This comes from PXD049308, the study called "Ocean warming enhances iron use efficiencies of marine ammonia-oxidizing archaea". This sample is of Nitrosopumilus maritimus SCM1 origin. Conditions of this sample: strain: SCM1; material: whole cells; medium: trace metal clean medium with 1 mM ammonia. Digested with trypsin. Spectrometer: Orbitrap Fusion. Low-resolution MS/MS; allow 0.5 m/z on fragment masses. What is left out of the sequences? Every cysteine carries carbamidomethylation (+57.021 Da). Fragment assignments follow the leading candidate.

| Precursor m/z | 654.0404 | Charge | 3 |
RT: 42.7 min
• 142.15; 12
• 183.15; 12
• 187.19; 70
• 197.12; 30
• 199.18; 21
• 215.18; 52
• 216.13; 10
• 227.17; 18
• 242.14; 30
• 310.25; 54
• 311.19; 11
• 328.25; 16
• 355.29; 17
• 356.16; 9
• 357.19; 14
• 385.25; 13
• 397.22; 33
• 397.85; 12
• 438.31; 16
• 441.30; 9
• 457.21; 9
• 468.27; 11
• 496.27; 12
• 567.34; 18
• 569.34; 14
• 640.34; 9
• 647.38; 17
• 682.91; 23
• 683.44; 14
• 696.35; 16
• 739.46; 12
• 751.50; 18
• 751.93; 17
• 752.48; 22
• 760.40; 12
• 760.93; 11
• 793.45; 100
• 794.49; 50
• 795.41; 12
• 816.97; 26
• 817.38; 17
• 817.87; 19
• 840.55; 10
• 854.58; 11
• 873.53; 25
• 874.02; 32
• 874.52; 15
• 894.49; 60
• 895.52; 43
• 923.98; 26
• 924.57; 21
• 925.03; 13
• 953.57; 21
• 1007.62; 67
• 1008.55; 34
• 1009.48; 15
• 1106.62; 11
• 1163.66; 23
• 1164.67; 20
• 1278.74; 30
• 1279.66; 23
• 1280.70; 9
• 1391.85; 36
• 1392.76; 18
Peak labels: 438.31 (y(3)), 567.34 (y(4)), 696.35 (y(5)), 793.45 (y(6)), 397.22 (y(6)^2), 894.49 (y(7)), 1007.62 (y(8)), 1106.62 (y(9)), 1163.66 (y(10)), 1278.74 (y(11)), 1391.85 (y(12)), 760.40 (y(13)^2), 816.97 (y(14)^2), 873.53 (y(15)^2), 923.98 (y(16)^2), 215.18 (b(2)), 328.25 (b(3)), 441.30 (b(4)), 569.34 (b(5)), 854.58 (b(8)), 953.57 (b(9)), 751.50 (y(13)-H2O^2), 197.12 (b(2)-H2O), 310.25 (b(3)-H2O), 187.19 (a(2)), 794.49 (y(6) isotope), 895.52 (y(7) isotope), 1008.55 (y(8) isotope), 1164.67 (y(10) isotope), 1279.66 (y(11) isotope), 1392.76 (y(12) isotope)
Proposed peptides:
1) ITLLQLDGVLTPEEYKK 99%
Modifications: none
Calculated mass: 1959.0928 Da
Matched intensity: 66%
Bond coverage: 14 of 16
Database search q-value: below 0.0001
Protein: Exosome complex component Rrp41 (rrp41, A9A5C9)
Residues: 198-214